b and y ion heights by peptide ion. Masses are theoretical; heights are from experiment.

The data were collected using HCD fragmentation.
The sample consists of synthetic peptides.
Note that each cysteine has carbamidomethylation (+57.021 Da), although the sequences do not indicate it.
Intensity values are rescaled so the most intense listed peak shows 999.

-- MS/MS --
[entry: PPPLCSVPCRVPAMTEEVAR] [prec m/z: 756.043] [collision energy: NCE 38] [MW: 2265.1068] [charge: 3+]
m/z	rel. int.	Annotation
175.119	999	y1
195.113	131	b2
345.224	110	y3
474.267	363	y4
758.374	446	y13++
848.433	118	b8
851.424	266	y15++
931.440	637	y16++
987.982	237	y17++
1003.488	469	y9
1036.508	652	y18++
1085.034	127	y19++
1102.556	104	y10

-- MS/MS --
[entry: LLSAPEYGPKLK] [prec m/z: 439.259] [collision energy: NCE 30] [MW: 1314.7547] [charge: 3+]
m/z	rel. int.	Annotation
147.113	140	y1
227.175	131	b2
260.197	74	y2
353.218	16	y6++
466.266	999	y8++
485.345	53	y4
501.785	75	y9++
542.366	114	y5
545.301	66	y10++
705.429	291	y6
834.472	146	y7
931.525	258	y8

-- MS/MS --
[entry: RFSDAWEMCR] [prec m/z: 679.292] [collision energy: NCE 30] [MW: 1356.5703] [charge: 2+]
m/z	rel. int.	Annotation
175.119	318	y1
304.177	30	b2
335.150	27	y2
382.180	29	b6++
466.190	310	y3
506.236	925	b4
577.273	42	b5
763.352	155	b6
781.312	50	y5
852.349	999	y6
892.395	403	b7
1023.435	215	b8
1054.408	170	y8
1183.466	94	b9
1201.476	278	y9

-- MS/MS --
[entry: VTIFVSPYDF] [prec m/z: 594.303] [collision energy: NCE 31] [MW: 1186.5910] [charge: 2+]
m/z	rel. int.	Annotation
166.086	999	y1
201.123	185	b2
281.113	625	y2
314.207	172	b3
444.177	92	y3
461.276	377	b4
541.229	390	y4
560.344	76	b5
628.261	529	y5
647.376	52	b6
907.492	51	b8

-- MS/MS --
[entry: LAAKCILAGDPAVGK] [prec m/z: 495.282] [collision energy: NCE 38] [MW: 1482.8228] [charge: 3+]
m/z	rel. int.	Annotation
147.113	114	y1
185.128	277	b2
204.134	382	y2
236.150	85	y5++
256.166	35	b3
272.649	5	b5++
303.203	421	y3
374.240	141	y4
384.261	82	b4
471.293	999	y5
544.291	360	b5
586.320	74	y6
643.341	172	y7
657.375	309	b6
714.378	227	y8
770.459	32	b7
827.462	73	y9
940.546	16	y10
1100.577	16	y11

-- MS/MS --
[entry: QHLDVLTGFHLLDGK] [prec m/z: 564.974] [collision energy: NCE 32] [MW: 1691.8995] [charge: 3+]
m/z	rel. int.	Annotation
147.113	305	y1
204.134	999	y2
266.125	152	b2
319.161	205	y3
341.698	265	y6++
379.209	62	b3
415.232	72	y7++
432.245	188	y4
443.743	89	y8++
494.267	221	y9++
506.267	52	b9++
545.329	346	y5
550.809	200	y10++
593.304	107	b5
600.343	99	y11++
657.856	201	y12++
682.388	265	y6
706.388	97	b6
714.398	250	y13++
745.394	59	b13++
782.928	54	y14++
886.478	350	y8
987.526	210	y9
1100.610	93	y10

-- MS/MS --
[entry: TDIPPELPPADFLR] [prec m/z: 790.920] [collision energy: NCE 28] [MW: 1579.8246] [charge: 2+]
m/z	rel. int.	Annotation
175.119	5	y1
217.082	19	b2
288.203	1	y2
330.166	20	b3
408.224	11	y7++
427.219	17	b4
435.271	17	y3
524.271	1	b5
577.814	33	y10++
626.340	999	y11++
653.314	20	b6
682.882	12	y12++
718.388	8	y6
766.398	38	b7
815.441	155	y7
928.525	20	y8
1057.568	8	y9
1154.620	85	y10
1251.673	50	y11

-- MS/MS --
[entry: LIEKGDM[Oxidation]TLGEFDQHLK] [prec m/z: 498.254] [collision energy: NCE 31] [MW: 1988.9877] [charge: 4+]
m/z	rel. int.	Annotation
147.113	391	y1
227.175	402	b2
260.197	244	y2
263.161	89	y4++
320.674	100	y5++
394.208	471	y6++
397.256	207	y3
402.202	82	b7++
452.726	33	b8++
458.730	104	y7++
487.241	707	y8++
525.314	266	y4
537.779	158	b10++
543.783	255	y9++
545.600	149	y14+++
588.614	208	y15+++
594.306	70	y10++
602.300	67	b11++
626.308	260	y16+++
640.341	516	y5
753.848	156	y13++
787.410	619	y6
803.397	67	b7
817.896	128	y14++
882.417	86	y15++
904.444	132	b8
916.452	167	y7
973.474	999	y8
1086.558	72	y9

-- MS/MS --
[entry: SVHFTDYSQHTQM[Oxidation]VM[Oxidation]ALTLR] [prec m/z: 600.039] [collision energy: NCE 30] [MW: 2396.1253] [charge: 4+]
m/z	rel. int.	Annotation
175.119	183	y1
187.108	38	b2
288.203	49	y2
324.167	217	b3
360.707	36	y6++
389.251	388	y3
469.206	50	b8++
471.235	33	b4
477.881	133	b12+++
502.335	427	y4
526.893	147	b13+++
573.372	999	y5
652.289	118	b11++
687.310	161	b6
716.318	566	b12++
720.407	277	y6
789.836	646	b13++
839.370	240	b14++
912.888	72	b15++

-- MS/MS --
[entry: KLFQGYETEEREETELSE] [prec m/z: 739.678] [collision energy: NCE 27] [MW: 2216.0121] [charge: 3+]
m/z	rel. int.	Annotation
148.060	619	y1
235.092	736	y2
348.177	80	y3
691.341	68	b11++
820.384	123	b13++
870.907	191	b14++
935.429	999	b15++
967.488	66	b8
991.971	734	b16++
1035.487	217	b17++

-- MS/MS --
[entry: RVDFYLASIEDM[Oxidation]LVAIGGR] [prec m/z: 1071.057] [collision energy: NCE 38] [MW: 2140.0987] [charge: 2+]
m/z	rel. int.	Annotation
175.119	207	y1
232.140	38	y2
256.177	83	b2
289.162	138	y3
371.204	999	b3
402.246	107	y4
473.283	97	y5
518.272	29	b4
572.352	45	y6
597.811	23	b10++
655.325	81	b11++
681.336	51	b5
685.436	133	y7
794.420	143	b6
832.471	35	y8
865.457	185	b7
952.489	112	b8
1065.573	77	b9
1194.615	91	b10
1309.642	486	b11

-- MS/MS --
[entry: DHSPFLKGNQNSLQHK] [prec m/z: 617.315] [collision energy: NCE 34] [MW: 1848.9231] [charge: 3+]
m/z	rel. int.	Annotation
127.050	11	b2++
147.113	198	y1
253.093	999	b2
284.172	175	y2
340.125	316	b3
412.230	40	y3
484.749	12	y8++
498.749	9	b9++
513.260	25	y9++
525.314	22	y4
577.307	59	y10++
584.246	39	b5
612.346	64	y5
633.849	47	y11++
697.330	39	b6
707.383	20	y12++
726.389	68	y6
755.910	169	y13++
799.426	86	y14++
854.448	22	y7
968.491	23	y8
996.490	13	b9
1025.512	114	y9
1153.607	38	y10
1266.691	13	y11